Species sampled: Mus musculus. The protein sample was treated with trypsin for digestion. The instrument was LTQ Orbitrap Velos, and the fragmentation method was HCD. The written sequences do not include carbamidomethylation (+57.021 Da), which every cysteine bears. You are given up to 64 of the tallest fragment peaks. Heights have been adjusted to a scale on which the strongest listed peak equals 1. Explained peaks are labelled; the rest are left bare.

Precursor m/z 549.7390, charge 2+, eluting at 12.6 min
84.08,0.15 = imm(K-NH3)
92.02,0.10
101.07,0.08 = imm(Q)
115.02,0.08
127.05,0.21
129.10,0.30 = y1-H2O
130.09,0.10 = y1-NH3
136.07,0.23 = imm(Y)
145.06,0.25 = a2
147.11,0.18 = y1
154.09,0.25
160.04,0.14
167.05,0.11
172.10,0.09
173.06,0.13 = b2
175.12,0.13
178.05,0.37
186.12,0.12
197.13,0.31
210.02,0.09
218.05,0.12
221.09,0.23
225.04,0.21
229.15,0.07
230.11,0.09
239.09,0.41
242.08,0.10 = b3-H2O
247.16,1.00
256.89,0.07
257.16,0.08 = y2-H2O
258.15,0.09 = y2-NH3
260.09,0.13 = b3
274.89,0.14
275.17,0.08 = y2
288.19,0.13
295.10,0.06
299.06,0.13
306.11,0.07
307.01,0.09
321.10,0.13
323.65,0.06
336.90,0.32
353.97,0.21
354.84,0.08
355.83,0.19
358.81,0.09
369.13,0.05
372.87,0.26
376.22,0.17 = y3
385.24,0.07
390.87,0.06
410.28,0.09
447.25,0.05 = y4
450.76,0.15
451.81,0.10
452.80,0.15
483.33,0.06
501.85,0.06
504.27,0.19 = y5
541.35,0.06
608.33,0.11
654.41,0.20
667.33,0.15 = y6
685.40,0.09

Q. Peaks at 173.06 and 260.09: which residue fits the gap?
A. The residue matching the gap of 87.03 is serine (S), residue mass 87.03.

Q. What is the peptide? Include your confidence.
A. GDSGDYGATQK
How sure: 99%

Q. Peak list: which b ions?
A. b2 and b3.

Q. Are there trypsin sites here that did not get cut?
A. It has none.